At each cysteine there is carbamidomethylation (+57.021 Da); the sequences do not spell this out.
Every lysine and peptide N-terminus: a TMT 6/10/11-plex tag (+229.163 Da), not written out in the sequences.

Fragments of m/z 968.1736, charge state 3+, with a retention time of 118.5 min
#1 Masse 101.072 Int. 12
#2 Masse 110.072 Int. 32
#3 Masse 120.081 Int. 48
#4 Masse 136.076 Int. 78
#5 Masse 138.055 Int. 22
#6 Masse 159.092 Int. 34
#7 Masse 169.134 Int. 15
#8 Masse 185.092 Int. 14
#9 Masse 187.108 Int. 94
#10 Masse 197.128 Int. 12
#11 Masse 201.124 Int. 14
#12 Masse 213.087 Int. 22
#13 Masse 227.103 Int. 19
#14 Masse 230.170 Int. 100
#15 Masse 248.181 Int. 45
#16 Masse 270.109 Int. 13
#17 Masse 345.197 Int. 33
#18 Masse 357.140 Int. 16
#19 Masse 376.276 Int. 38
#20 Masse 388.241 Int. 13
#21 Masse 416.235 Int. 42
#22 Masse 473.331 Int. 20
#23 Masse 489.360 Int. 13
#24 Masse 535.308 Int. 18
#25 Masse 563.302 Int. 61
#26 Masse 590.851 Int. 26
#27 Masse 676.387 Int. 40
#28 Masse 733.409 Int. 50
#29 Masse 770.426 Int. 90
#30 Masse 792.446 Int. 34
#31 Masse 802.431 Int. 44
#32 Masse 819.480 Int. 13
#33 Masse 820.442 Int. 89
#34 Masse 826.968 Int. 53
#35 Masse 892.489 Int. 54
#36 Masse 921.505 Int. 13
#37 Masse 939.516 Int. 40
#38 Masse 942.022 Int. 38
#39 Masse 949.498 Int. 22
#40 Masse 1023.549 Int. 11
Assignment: FFKPAMPFDLMVYVTNPDGSPA
Chance of being right: 0.85
Mods: only the fixed ones | Share of listed intensity explained: 43% | Cleavages seen: 7 of 21 | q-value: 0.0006 | Precursor neutral mass: 2901.499 Da | Peptide ends: one end was not made by the enzyme | Order not fixed by the main ion series: F1-M6, P7-D9, V14-S20, P21-A22
Peak assignments:
- 230.170: cleaved tag
- 187.108: y2
- 770.426: b9(2+)
- 136.076: Y immonium
- 892.489: b11(2+)
- 826.968: b10(2+)
- 120.081: F immonium
- 942.022: b12(2+)
- 590.851: b6(2+)
- 357.140: int. PDGS
- 270.109: int. PDG
- 1023.549: b13(2+)

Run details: The sample under study is from Bos taurus. The sample: material: serum. Digestion enzyme: trypsin. The instrument was Q Exactive.